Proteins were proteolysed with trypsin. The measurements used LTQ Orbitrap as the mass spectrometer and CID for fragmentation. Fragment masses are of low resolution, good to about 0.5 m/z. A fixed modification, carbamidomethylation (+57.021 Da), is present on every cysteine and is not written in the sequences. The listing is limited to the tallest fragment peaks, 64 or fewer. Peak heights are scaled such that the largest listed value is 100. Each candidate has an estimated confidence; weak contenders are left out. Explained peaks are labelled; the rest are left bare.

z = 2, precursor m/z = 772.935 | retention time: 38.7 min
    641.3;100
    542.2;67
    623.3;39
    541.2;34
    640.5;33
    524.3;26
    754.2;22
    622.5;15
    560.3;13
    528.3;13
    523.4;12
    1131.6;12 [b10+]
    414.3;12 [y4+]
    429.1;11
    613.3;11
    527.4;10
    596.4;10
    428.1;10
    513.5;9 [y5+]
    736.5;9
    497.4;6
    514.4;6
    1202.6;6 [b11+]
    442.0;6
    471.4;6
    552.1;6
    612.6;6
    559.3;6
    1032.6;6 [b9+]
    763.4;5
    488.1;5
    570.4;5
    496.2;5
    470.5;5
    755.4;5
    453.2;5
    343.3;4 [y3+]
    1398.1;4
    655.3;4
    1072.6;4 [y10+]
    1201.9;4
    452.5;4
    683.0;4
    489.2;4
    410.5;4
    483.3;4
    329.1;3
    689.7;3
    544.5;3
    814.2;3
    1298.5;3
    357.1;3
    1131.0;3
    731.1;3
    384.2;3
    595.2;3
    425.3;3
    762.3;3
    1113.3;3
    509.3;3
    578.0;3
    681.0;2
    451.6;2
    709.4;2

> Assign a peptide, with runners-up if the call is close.
FVLIEETEAVAPVK
Confidence: strong